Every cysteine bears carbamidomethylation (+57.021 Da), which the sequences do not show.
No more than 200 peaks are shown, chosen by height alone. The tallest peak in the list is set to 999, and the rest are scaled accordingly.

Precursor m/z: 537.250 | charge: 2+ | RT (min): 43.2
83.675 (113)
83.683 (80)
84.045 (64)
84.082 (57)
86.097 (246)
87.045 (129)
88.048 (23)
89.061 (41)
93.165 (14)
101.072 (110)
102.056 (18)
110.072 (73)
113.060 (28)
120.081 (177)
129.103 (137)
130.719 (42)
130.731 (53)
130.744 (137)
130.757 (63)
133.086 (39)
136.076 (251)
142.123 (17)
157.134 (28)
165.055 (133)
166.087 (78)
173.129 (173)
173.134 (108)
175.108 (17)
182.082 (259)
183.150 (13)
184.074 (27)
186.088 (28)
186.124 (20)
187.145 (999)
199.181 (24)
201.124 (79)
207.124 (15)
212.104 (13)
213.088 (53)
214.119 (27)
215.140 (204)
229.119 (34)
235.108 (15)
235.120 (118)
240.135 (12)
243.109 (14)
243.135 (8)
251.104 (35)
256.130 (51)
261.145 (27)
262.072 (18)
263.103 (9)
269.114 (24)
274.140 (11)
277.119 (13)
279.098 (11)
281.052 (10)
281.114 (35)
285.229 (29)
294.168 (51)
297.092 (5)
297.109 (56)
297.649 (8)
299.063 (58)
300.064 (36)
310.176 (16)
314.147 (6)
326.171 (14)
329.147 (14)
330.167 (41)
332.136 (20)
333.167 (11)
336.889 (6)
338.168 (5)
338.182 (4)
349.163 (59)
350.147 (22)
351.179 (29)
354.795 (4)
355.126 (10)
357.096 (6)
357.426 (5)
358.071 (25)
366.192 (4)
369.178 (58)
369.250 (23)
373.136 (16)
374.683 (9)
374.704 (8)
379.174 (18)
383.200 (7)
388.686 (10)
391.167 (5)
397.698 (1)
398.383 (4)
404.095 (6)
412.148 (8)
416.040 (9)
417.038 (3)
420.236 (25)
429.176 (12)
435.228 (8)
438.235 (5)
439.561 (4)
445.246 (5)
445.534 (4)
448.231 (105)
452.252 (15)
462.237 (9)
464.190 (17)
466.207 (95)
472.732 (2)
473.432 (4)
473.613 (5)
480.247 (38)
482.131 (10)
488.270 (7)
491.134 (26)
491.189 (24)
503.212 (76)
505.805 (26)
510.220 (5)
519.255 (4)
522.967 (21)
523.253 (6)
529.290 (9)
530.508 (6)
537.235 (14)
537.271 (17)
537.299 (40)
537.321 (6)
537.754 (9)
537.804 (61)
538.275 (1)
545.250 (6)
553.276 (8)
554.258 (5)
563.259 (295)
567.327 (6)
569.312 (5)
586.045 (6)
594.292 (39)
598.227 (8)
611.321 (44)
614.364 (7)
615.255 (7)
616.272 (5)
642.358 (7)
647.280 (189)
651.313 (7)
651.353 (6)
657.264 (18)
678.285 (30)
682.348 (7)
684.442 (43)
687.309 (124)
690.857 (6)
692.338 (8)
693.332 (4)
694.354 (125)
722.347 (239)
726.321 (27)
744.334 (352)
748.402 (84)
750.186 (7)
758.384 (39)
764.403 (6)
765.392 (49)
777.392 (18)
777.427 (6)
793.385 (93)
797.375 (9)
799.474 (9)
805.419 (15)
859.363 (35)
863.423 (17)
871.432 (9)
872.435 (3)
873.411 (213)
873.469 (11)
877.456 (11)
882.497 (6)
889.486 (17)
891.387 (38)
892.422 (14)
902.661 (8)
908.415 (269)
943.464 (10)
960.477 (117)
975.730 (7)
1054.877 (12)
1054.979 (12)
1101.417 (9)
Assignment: TLDPHNVDY, 99%
Calculated monoisotopic mass: 1072.4825 Da
Bonds covered: 6 of 8
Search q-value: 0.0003
Source protein: Alkaline phosphatase, tissue-nonspecific isozyme (ALPL, P05186)
Position in protein: 277-285
Protein's organism: Homo sapiens
Precursor neutral mass: 1072.485 Da
Annotation: y1 +Y at 182.08; y2 +D at 297.11; y4 +NV at 510.22; y5 +H at 647.28; y6 +P at 744.33; y7 +D at 859.36; b2 +TL at 215.14; b3 +D at 330.17; b7 at 777.39; b8 +D at 892.42; y2-H2O at 279.10; y6-H2O at 726.32; a2 at 187.15; internal-LDP at 326.17; internal-NVD at 329.15; internal-PHN at 349.16; internal-DPH at 350.15; internal-HNV at 351.18; internal-PHNV at 448.23; internal-DPHN at 464.19; internal-HNVD at 466.21; internal-PHNVD at 563.26; imm L/I at 86.10; imm H at 110.07; imm Y at 136.08

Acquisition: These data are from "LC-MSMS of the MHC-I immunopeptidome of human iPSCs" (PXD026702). Sample organism: Homo sapiens. The spectra come from peptides that were not subjected to protease digestion. Instrument = Q Exactive HF.